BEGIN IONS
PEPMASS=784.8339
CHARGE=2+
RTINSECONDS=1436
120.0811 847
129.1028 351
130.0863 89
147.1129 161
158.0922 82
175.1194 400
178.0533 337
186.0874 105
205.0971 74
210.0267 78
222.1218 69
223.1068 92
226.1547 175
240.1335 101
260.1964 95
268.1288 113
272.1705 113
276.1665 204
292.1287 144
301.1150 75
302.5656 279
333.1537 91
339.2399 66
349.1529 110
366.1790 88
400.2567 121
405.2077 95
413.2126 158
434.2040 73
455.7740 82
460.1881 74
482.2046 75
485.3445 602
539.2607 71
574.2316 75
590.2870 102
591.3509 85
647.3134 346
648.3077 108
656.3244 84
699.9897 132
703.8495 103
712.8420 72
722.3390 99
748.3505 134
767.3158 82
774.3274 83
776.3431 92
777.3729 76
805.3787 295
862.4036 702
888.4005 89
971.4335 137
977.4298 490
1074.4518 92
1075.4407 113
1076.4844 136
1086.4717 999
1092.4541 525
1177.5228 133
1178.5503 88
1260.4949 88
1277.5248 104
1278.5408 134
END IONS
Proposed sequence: SGFGQDN(+0.98)GGTGGQETR
Probability: 99%
Elemental formula: C61H93N21O28
Monoisotopic mass: 1567.6499 Da
Precursor error: +2.1 ppm
Share of listed intensity explained: 47%
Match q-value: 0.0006
From protein: Nipped-B protein (GEV33_009693, A0A8J6HFA6)
Location: 2585-2600
Organism: Tenebrio molitor
Measured neutral mass: 1567.653 Da
Interpreted peaks:
- 120.0811: imm. F
- 862.4036: y9
- 1092.4541: y11
- 977.4298: y10
- 175.1194: y1
- 647.3134: y6
- 805.3787: y8
- 276.1665: y2
- 292.1287: b3
- 748.3505: y7
- 1075.4407: y11-NH3
- 349.1529: b4
- 186.0874: internal-GQ
- 1277.5248: y13
- 590.2870: y5
- 405.2077: y3
- 1074.4518: y11-H2O
- 333.1537: internal-FGQ
- 1260.4949: y13-NH3
- 158.0922: y1-NH3
- 574.2316: b6-H2O
- 301.1150: internal-GQD
- 205.0971: internal-GF
- 460.1881: b5-NH3

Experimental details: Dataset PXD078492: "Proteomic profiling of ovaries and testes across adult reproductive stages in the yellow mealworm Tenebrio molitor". The origin of the sample is Tenebrio molitor. Sample conditions: material: ovary; time: 1 days post-eclosion. Enzyme used for proteolysis: trypsin. Setup: Q Exactive HF, HCD.